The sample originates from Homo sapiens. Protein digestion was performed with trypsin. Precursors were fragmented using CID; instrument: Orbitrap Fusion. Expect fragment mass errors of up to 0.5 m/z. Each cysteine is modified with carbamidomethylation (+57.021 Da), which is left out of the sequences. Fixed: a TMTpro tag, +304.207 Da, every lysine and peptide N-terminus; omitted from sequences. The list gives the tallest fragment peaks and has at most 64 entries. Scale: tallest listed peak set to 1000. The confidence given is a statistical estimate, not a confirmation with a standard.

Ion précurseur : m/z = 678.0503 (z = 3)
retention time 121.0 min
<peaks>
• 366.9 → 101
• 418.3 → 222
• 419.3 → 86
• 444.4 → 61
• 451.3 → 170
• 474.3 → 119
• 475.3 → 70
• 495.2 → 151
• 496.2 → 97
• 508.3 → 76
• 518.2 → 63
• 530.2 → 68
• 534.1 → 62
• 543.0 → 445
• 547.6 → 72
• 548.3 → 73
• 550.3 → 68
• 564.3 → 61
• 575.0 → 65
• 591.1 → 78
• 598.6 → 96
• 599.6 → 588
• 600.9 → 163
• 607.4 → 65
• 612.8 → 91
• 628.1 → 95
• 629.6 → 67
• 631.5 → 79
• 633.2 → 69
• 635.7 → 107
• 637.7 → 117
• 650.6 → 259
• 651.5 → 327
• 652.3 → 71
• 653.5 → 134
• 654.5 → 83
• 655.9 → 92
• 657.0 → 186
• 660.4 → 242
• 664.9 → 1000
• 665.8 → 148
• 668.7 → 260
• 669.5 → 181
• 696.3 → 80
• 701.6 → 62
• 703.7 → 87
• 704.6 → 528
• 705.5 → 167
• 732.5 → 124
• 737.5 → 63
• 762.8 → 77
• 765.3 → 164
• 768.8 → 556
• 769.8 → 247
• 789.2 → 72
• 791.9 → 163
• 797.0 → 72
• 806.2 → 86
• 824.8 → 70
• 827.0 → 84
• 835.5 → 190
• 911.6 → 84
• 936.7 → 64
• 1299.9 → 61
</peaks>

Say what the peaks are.
451.3  y1 +K
508.3  y2 +G
607.4  y3 +V
704.6  y4 +P
835.5  y5 +M
600.9  y8++ +DHL
418.3  b1 +I
474.3  b6++
543.0  b7++ +H
599.6  b8++ +L
664.9  b9++ +M
762.8  b11++ +PV
791.9  b12++ +G
655.9  b9-H2O++
419.3  b1 M+1
705.5  y4 M+1

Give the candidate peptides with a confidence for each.
IGELDDHLMPVGK, 0.99

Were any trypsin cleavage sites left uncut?
No.